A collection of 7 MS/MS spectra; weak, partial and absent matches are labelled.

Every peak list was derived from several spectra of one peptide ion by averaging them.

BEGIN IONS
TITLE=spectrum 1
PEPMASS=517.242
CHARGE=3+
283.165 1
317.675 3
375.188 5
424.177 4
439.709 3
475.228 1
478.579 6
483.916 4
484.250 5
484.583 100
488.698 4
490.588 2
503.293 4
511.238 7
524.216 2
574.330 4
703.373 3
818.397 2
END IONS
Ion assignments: 283.165 (b3++) | 317.675 (b4-H3PO4++) | 375.188 (b5-H3PO4++) | 424.177 (b5++) | 439.709 (b6-H3PO4++) | 475.228 (b7-H3PO4++) | 484.583 (precursor-H3PO4+++) | 488.698 (b6++) | 503.293 (y4+) | 511.238 (precursor-H2O+++) | 524.216 (b7++) | 574.330 (y5+) | 703.373 (y6+) | 818.397 (y7+)
Assignment: [iTRAQ4plex]-RTYS[Phospho]DEASQLR (good, 90%); [iTRAQ4plex]-RT[Phospho]YSDEASQLR (speculative, 5%)
Modified residues: an iTRAQ 4-plex tag on the N-terminus and phosphorylation on S4 | Molecular formula: C58[13C]3H101N19[15N]O25P | Monoisotopic mass: 1548.7055 Da | Protein: Rab11 family-interacting protein 5 (Rab11fip5, Q8R361)

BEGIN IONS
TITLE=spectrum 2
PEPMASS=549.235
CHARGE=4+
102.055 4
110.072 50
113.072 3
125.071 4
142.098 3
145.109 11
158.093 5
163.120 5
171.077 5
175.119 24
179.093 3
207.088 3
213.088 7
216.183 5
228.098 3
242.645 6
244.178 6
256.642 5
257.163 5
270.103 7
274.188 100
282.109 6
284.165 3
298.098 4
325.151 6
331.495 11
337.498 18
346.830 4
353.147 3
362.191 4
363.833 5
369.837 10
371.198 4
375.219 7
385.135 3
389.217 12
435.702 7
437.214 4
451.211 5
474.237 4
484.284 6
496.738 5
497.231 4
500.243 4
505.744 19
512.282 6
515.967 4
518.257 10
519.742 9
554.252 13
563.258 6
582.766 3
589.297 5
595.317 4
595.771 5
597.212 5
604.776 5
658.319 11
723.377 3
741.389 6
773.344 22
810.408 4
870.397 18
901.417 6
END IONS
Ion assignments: 102.055 (E immonium) | 110.072 (H immonium) | 145.109 (whole tag) | 158.093 (y1-NH3+) | 175.119 (y1+) | 213.088 (int. PD) | 216.183 (a1+) | 244.178 (b1+) | 256.642 (b3++) | 257.163 (y2-NH3+) | 270.103 (int. C[Carbamidomethyl]H-CO) | 274.188 (y2+) | 298.098 (int. C[Carbamidomethyl]H) | 346.830 (b7+++) | 362.191 (b5-H2O++) | 371.198 (b5++) | 375.219 (b2+) | 385.135 (int. C[Carbamidomethyl]HS) | 389.217 (y3+) | 435.702 (y8-H3PO4++) | 451.211 (b6++) | 484.284 (a3+) | 500.243 (y4-H2O+) | 512.282 (b3+) | 518.257 (y4+) | 519.742 (b7++) | 554.252 (b8-H2O++) | 563.258 (b8++) | 589.297 (y5+) | 595.317 (b4-H2O+) | 604.776 (b9-H2O++) | 658.319 (y6-H3PO4+) | 723.377 (b5-H2O+) | 741.389 (b5+) | 773.344 (y7-H3PO4+) | 870.397 (y8-H3PO4+) | 901.417 (b6+)
Assignment: [iTRAQ4plex]-VMHTQC[Carbamidomethyl]HSTPDS[Phospho]AEDVR (firm, 98%)
Modified residues: an iTRAQ 4-plex tag on the N-terminus, carbamidomethylation on C6 and phosphorylation on S12 | Molecular formula: C82[13C]3H137N27[15N]O34PS2 | Monoisotopic mass: 2192.9102 Da | Protein: Alpha-2-HS-glycoprotein (Ahsg, P29699)

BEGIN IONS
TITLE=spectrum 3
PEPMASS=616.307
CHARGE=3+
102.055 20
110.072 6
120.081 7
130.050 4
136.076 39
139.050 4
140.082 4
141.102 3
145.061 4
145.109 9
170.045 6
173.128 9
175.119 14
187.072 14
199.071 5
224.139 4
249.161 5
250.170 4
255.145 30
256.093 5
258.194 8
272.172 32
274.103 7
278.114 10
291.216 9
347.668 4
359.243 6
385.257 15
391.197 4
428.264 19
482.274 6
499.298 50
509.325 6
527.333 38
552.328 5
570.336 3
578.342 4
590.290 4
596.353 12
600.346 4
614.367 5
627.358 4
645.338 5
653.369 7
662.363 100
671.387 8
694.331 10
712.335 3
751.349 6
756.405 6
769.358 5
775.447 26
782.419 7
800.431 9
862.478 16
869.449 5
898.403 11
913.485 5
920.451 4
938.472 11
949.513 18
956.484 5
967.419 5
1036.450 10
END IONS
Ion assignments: 102.055 (E immonium) | 136.076 (Y immonium) | 145.061 (int. SG) | 145.109 (whole tag) | 175.119 (y1+) | 187.072 (int. GE) | 255.145 (y2-NH3+) | 256.093 (int. SGE-H2O) | 258.194 (b1+) | 272.172 (y2+) | 274.103 (int. SGE) | 278.114 (int. YN) | 359.243 (b2+) | 385.257 (y3+) | 391.197 (int. LYN) | 428.264 (b3-H3PO4+) | 482.274 (y4-NH3+) | 499.298 (y4+) | 527.333 (b4-H3PO4+) | 614.367 (b5-H3PO4+) | 645.338 (y5-NH3+) | 662.363 (y5+) | 671.387 (b6-H3PO4+) | 694.331 (b5-H2O+) | 712.335 (b5+) | 751.349 (b6-H2O+) | 769.358 (b6+) | 775.447 (y6+) | 800.431 (b7-H3PO4+) | 862.478 (y7+) | 898.403 (b7+) | 949.513 (y8+) | 967.419 (b8-H2O+)
Assignment: [iTRAQ4plex]-LTS[Phospho]VSGESSLYNLPR (good, 95%)
Modified residues: an iTRAQ 4-plex tag on the N-terminus and phosphorylation on S3 | Molecular formula: C74[13C]3H128N20[15N]O29P | Monoisotopic mass: 1845.8995 Da | Protein: GRB2-associated-binding protein 1 (Gab1, Q9QYY0)

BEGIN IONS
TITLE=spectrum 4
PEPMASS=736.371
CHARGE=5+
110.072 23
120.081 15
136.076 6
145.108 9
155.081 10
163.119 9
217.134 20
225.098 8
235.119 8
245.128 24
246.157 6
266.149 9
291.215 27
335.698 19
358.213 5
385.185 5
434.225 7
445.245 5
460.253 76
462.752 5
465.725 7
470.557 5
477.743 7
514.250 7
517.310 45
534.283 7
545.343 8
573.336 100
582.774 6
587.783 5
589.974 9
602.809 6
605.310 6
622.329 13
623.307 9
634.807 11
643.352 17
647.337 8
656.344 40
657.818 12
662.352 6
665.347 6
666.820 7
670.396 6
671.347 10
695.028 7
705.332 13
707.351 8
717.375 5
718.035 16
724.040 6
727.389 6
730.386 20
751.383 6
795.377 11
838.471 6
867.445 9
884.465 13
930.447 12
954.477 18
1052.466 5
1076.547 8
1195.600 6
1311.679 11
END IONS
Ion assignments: 110.072 (H immonium) | 120.081 (F immonium) | 145.108 (whole tag) | 217.134 (int. PF-CO) | 225.098 (int. HS) | 235.119 (int. PH) | 245.128 (int. PF) | 246.157 (b1+) | 266.149 (int. PPA) | 291.215 (y1+) | 358.213 (int. PFI) | 434.225 (y7-H3PO4++) | 445.245 (int. PFIS) | 460.253 (b3+) | 470.557 (y11+++) | 477.743 (y8-H3PO4++) | 517.310 (y3+) | 534.283 (y9-H3PO4++) | 545.343 (a4+) | 573.336 (b4+) | 589.974 (b15+++) | 622.329 (b16+++) | 643.352 (y5-H3PO4+) | 656.344 (y11-H3PO4++) | 670.396 (b5+) | 671.347 (b17+++) | 695.028 (b18+++) | 705.332 (y11++) | 724.040 (b19+++) | 730.386 (y6-H3PO4+) | 838.471 (b7+) | 867.445 (y7-H3PO4+) | 884.465 (b15++) | 954.477 (y8-H3PO4+) | 1052.466 (y8+) | 1076.547 (b19-H2O++) | 1311.679 (y11-H3PO4+)
Assignment: [iTRAQ4plex]-TVDLPPAPHSRPPEEPFASVPFISHSGS[Phospho]PEK[iTRAQ4plex] (good, 95%)
Modified residues: an iTRAQ 4-plex tag on the N-terminus, phosphorylation on S28 and an iTRAQ 4-plex tag on K31 | Molecular formula: C158[13C]6H250N41[15N]2O51P | Monoisotopic mass: 3676.8170 Da | Protein: BMP-2-inducible protein kinase (Bmp2k, Q91Z96)

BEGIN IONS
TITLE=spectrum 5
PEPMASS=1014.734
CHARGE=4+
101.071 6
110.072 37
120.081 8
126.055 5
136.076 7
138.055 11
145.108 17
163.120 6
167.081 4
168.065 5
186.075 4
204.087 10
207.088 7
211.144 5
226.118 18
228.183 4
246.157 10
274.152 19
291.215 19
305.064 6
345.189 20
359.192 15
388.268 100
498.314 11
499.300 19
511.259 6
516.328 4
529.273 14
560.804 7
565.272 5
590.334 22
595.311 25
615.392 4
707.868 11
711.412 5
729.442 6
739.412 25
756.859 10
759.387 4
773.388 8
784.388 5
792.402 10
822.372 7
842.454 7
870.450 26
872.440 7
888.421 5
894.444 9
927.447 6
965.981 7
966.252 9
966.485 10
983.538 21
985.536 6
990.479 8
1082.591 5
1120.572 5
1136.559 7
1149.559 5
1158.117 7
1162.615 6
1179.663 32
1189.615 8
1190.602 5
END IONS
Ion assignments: 101.071 (Q immonium) | 110.072 (H immonium) | 120.081 (F immonium) | 145.108 (whole tag) | 211.144 (int. PL) | 226.118 (int. PQ) | 246.157 (a1+) | 274.152 (b1+) | 291.215 (y1+) | 305.064 (int. HS[Phospho]) | 345.189 (b2+) | 388.268 (y2+) | 498.314 (y3-H2O+) | 499.300 (y3-NH3+) | 511.259 (b4-H2O+) | 516.328 (y3+) | 529.273 (b4+) | 560.804 (b9++) | 565.272 (int. PPQQN) | 590.334 (y9++) | 595.311 (b10-H3PO4++) | 615.392 (y4+) | 707.868 (b12-H3PO4++) | 711.412 (a6+) | 729.442 (y5+) | 739.412 (b6+) | 756.859 (b12++) | 773.388 (b13-H3PO4++) | 822.372 (b13++) | 842.454 (a7+) | 870.450 (b7+) | 983.538 (b8+) | 1149.559 (y18-H2O++) | 1158.117 (y19-H3PO4++) | 1179.663 (y9+) | 1189.615 (b10-H3PO4+) | 1190.602 (b10-H3PO4+ isotope)
Assignment: [iTRAQ4plex]-EAPSPLMIHS[Phospho]PQMPQFQSLTHQS[Phospho]PPQQNVQPK[iTRAQ4plex] (fair, 65%); [iTRAQ4plex]-EAPSPLMIHS[Phospho]PQMPQFQS[Phospho]LTHQSPPQQNVQPK[iTRAQ4plex] (speculative, 20%); [iTRAQ4plex]-EAPSPLMIHS[Phospho]PQMPQFQSLT[Phospho]HQSPPQQNVQPK[iTRAQ4plex] (speculative, 10%)
Protein: Bromodomain-containing protein 4 (Brd4, Q9ESU6)

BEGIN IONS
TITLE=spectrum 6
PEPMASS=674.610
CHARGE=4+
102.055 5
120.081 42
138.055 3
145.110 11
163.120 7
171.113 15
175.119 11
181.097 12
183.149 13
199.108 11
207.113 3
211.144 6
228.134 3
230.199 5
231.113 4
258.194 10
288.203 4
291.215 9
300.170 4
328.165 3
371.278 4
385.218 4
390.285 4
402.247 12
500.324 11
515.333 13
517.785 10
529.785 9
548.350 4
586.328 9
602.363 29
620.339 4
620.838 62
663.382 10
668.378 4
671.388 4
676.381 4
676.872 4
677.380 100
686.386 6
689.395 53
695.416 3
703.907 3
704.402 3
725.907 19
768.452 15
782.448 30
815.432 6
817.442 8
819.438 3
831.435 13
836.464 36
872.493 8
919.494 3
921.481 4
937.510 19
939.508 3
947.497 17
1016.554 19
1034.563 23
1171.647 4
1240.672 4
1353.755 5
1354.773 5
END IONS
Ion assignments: 102.055 (E immonium) | 120.081 (F immonium) | 145.110 (whole tag) | 171.113 (int. PT-CO) | 175.119 (y1+) | 181.097 (int. PT-H2O) | 183.149 (int. LP-CO) | 199.108 (int. PT) | 211.144 (int. LP) | 228.134 (int. LN) | 230.199 (a1+) | 258.194 (b1+) | 288.203 (y2+) | 371.278 (b2+) | 385.218 (y3-NH3+) | 402.247 (y3+) | 500.324 (b3+) | 515.333 (y4+) | 517.785 (y9++) | 529.785 (b8++) | 586.328 (b9++) | 602.363 (y5+) | 620.838 (b10-H3PO4++) | 668.378 (b5-H2O+) | 671.388 (y6-H2O+) | 677.380 (b11-H3PO4++) | 686.386 (b5+) | 689.395 (y6+) | 725.907 (b12-H3PO4++) | 782.448 (b13-H3PO4++) | 815.432 (b6+) | 819.438 (y14++) | 831.435 (b13++) | 836.464 (y7+) | 919.494 (y8-H2O+) | 921.481 (b15-H2O++) | 937.510 (y8+) | 1016.554 (y9-H2O+) | 1034.563 (y9+) | 1171.647 (b9+) | 1240.672 (b10-H3PO4+) | 1353.755 (b11-H3PO4+) | 1354.773 (b11-H3PO4+ isotope)
Assignment: [iTRAQ4plex]-LLEGEESRIS[Phospho]LPLPTFSSLNLR (firm, 98%)
Modified residues: an iTRAQ 4-plex tag on the N-terminus and phosphorylation on S10 | Molecular formula: C114[13C]3H196N30[15N]O39P | Monoisotopic mass: 2694.4115 Da | Protein: Vimentin (Vim, P20152)

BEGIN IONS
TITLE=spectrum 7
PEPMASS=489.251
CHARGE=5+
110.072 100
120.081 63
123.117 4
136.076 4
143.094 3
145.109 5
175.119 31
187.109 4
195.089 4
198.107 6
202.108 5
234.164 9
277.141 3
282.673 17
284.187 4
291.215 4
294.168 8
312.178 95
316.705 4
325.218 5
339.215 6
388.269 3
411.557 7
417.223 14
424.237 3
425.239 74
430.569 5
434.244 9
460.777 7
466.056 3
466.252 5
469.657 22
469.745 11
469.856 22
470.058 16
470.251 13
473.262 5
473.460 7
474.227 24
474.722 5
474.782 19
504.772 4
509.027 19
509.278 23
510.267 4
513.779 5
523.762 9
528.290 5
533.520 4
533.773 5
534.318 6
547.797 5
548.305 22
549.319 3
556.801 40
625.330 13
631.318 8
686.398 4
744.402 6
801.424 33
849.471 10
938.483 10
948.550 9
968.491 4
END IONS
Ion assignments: 110.072 (H immonium) | 120.081 (F immonium) | 145.109 (whole tag) | 175.119 (y1+) | 195.089 (int. HG) | 282.673 (b4-H3PO4++) | 294.168 (y2-H2O+) | 312.178 (y2+) | 339.215 (b5-H3PO4++) | 417.223 (y9+++) | 425.239 (b7-H3PO4++) | 469.657 (precursor-H3PO4^5) | 469.856 (precursor-H3PO4^5 isotope) | 470.058 (precursor-H3PO4^5 2nd isotope) | 470.251 (precursor-H3PO4^5 3rd isotope) | 474.227 (b7++) | 474.722 (b7++ isotope) | 523.762 (b8++) | 528.290 (y7++) | 547.797 (y8-H2O++) | 548.305 (b9-H3PO4++) | 556.801 (y8++) | 625.330 (y9++) | 631.318 (int. NK[iTRAQ4plex]ED) | 849.471 (b7-H3PO4+)
Assignment: [iTRAQ4plex]-RPPS[Phospho]IGDVFHGLNK[iTRAQ4plex]EDHR (firm, 99%)
Modified residues: an iTRAQ 4-plex tag on the N-terminus, phosphorylation on S4 and an iTRAQ 4-plex tag on K14 | Molecular formula: C98[13C]6H165N32[15N]2O32P | Monoisotopic mass: 2441.2209 Da | Protein: Protein FAM193A (Fam193a, Q8CGI1)

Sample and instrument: The sample originates from Mus musculus. Fragmentation mode: HCD.